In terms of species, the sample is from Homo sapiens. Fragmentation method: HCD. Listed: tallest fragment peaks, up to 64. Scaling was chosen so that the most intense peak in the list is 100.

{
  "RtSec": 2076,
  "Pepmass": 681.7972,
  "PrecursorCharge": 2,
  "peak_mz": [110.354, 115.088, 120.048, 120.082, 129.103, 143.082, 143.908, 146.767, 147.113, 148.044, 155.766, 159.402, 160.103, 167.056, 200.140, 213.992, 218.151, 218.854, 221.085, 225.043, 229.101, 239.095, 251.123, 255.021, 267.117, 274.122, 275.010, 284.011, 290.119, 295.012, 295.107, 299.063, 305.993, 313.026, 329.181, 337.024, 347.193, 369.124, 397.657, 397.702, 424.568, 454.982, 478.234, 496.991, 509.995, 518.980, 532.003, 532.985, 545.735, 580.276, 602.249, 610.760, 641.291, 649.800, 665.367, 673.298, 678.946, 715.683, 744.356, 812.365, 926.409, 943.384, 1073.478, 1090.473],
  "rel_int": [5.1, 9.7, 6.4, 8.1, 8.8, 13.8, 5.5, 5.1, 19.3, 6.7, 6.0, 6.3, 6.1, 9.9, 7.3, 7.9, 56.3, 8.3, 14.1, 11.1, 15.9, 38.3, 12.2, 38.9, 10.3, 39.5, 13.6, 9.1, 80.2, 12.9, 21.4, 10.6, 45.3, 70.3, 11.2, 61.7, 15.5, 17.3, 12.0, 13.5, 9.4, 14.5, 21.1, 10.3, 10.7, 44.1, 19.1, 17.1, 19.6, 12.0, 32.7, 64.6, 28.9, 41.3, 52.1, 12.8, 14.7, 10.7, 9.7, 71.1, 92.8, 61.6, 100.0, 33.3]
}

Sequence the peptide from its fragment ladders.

The neutral mass calculated from the precursor m/z 681.7972 and charge 2+ is 1361.580 Da.

y ladder, read from the C-terminal end, beginning with water plus a proton (19.018):
y1 147.113: +128.095 = K
y2 218.151: +71.038 = A
y3 347.193: +129.042 = E
y4 478.234: +131.041 = M
y? 812.365: +334.131 = a gap (residues unknown)
y? 926.409: +114.044 = N
y? 1073.478: +147.069 = F
From the end of the y ladder to the whole peptide (MH+): 289.11 = a gap (residues unknown)

Reading the b ions from the N-terminus, with a proton (1.007) as the start:
b2 143.082: +142.075 = perhaps A + A
b3 290.119: +147.037 = M(+15.99)

The steps fix [142.075]M(ox)FN[334.131]MEAK, where a mass stands for residues that they leave open.

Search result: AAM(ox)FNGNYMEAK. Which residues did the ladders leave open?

The gap of 142.075 is AA, calculated 142.074.
The gap of 334.131 is GNY, calculated 334.128.
Calculated mass 1361.574 Da; observed 1361.580 Da.

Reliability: 99%
Labelled peaks: a2 = 115.09; immonium F = 120.08; y1-H2O = 129.10; b2 = 143.08; y1 = 147.11; y2-H2O = 200.14; y2 = 218.15; b3 = 290.12; y3-H2O = 329.18; y3 = 347.19; y4 = 478.23; y10-NH3²⁺ = 602.25; y10²⁺ = 610.76; precursor-CH4SO²⁺ = 649.80; y7 = 812.37; y8 = 926.41; y9 = 1073.48